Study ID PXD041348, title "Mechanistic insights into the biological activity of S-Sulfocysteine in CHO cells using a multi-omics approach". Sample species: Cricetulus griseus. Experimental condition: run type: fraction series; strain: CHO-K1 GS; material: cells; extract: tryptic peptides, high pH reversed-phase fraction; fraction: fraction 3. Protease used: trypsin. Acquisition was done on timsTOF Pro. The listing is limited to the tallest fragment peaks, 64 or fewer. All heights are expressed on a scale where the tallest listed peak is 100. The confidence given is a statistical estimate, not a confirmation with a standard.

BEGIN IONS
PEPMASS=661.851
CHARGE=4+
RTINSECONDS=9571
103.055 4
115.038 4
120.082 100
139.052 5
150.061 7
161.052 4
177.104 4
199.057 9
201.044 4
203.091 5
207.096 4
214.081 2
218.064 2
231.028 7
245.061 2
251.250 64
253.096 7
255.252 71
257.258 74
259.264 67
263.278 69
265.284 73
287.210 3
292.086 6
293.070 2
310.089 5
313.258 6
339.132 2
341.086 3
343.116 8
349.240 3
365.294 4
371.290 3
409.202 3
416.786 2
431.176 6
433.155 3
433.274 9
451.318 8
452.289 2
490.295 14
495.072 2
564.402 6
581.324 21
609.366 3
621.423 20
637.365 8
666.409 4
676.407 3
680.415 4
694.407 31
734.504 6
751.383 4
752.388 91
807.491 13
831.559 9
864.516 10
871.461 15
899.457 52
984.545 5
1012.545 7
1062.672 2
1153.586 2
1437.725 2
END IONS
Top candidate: (+304.21)-FELLGC(+57.02)ELNGC(+57.02)SEPLGLK(+304.21) - very strong, 99%
Elemental formula: C104[13C]14H192N24[15N]4O35S2 | Bond coverage: 11 of 17 | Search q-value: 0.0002 | Measured neutral mass: 2643.375 Da
Explained peaks:
imm. F	120.082
y1	451.318
y2	564.402
b2	581.324
y3	621.423
a3	666.409
b3	694.407
y4	734.504
b4	807.491
y5	831.559
b5	864.516
b7	1153.586
b10	1437.725